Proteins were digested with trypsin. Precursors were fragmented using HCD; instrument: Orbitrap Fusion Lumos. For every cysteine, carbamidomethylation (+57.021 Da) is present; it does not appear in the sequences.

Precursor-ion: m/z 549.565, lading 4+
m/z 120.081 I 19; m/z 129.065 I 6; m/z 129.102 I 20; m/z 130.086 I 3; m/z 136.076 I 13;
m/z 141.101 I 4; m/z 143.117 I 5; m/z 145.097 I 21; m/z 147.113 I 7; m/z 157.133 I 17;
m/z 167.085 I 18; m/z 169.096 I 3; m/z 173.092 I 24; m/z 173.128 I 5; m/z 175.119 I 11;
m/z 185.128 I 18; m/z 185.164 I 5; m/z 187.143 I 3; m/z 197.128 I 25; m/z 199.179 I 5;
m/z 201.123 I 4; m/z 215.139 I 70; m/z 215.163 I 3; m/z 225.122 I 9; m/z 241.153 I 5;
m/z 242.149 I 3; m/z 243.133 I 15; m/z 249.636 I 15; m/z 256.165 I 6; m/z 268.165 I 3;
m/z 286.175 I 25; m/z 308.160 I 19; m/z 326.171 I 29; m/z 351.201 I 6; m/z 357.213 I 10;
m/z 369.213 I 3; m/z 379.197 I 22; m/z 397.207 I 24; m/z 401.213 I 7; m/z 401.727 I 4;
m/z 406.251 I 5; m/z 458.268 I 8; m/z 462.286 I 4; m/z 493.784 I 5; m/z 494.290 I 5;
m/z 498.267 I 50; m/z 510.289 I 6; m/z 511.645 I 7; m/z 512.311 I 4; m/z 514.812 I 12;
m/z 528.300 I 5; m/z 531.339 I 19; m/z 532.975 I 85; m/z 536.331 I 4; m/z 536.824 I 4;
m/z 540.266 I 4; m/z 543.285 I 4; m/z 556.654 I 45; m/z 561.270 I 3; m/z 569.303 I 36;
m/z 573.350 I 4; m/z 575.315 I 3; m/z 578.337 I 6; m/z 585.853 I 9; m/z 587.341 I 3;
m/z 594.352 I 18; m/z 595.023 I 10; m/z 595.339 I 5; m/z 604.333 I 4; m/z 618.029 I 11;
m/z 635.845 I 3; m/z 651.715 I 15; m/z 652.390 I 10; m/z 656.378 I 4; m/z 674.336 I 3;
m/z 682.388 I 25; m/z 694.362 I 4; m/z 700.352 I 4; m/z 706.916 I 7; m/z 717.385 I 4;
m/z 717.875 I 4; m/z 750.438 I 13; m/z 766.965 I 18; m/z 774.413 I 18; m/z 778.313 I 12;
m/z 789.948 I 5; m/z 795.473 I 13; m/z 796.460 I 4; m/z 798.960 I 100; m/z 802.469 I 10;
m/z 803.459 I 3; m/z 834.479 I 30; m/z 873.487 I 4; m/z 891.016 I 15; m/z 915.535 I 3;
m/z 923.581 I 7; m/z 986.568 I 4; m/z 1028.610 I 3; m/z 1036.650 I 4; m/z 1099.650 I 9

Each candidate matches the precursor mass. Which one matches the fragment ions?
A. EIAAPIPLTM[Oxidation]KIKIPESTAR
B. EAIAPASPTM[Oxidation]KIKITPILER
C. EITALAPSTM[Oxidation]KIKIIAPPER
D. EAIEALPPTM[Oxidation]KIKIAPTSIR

Answer: C

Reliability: high
Annotated peaks: y_1 +R 175.119, y_3 +PE 401.213, y_4 +P 498.267, y_4^2+ 249.636, y_5 +A 569.303, y_6 +I 682.388, y_7 +I 795.473, y_8^2+ +K 462.286, y_9 +I 1036.650, y_12^2+ +TM[Oxidation]K 706.916, y_13^2+ +S 750.438, y_14^2+ +P 798.960, y_14^3+ 532.975, y_15^2+ +A 834.479, y_15^3+ 556.654, y_16^2+ +L 891.016, y_16^3+ 594.352, y_17^3+ +A 618.029, y_18^3+ +T 651.715, b_2 +EI 243.133, b_5 +TAL 528.300, y_14-CH4SO^2+ 766.965, y_14-H2O^2+ 789.948, b_2-H2O 225.122, b_3-H2O 326.171, b_4-H2O 397.207, b_5-H2O 510.289, a_2 215.139, int. AP-CO 141.101, int. TA-CO 145.097, int. AL-CO 157.133, int. AP 169.096, int. TA 173.092, int. AL 185.128, int. ALA 256.165, int. ITA-H2O 268.165, int. ITA 286.175, int. TALA 357.213, int. LAPS 369.213, int. PSTM[Oxidation]K 561.270